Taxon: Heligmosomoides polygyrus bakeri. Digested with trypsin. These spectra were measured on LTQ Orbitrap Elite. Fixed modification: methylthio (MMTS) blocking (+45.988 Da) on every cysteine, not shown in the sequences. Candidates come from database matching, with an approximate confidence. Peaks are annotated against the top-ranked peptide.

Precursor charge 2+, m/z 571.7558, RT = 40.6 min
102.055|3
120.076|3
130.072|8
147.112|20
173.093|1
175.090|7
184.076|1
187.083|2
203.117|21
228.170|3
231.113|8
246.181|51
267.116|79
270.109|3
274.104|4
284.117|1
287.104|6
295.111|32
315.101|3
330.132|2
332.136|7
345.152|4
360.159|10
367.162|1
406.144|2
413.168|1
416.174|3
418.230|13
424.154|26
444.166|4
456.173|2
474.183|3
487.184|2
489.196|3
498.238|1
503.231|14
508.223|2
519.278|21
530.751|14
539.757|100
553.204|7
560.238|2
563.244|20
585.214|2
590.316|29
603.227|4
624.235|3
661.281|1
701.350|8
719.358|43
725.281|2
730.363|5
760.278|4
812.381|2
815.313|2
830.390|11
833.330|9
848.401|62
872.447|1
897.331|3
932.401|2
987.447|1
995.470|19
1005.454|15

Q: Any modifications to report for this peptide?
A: Yes. What should be reported: oxidation on M1.

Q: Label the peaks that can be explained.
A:
* 147.112 = y1 +K
* 246.181 = y2 +V
* 418.230 = y4 +GD
* 519.278 = y5 +T
* 590.316 = y6 +A
* 719.358 = y7 +E
* 848.401 = y8 +E
* 995.470 = y9 +F
* 498.238 = y9^2
* 295.111 = b2 +M(ox)F
* 424.154 = b3 +E
* 624.235 = b5 +EA
* 725.281 = b6 +T
* 897.331 = b8 +GD
* 228.170 = y2-H2O
* 701.350 = y7-H2O
* 830.390 = y8-H2O
* 231.113 = b2-CH4SO
* 360.159 = b3-CH4SO
* 406.144 = b3-H2O
* 489.196 = b4-CH4SO
* 560.238 = b5-CH4SO
* 661.281 = b6-CH4SO
* 833.330 = b8-CH4SO
* 932.401 = b9-CH4SO
* 267.116 = a2
* 539.757 = precursor-CH4SO^2
* 563.244 = precursor-NH3^2
* 173.093 = AT internal
* 274.104 = TGD internal
* 330.132 = EEA internal
* 102.055 = immonium E

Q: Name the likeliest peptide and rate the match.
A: {"M(ox)FEEATGDVK": "99%"}

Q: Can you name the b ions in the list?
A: b2, b3, b5, b6 and b8.

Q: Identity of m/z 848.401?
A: At m/z 848.401: y8, corresponding to the last 8 residues (EEATGDVK), charge 1+.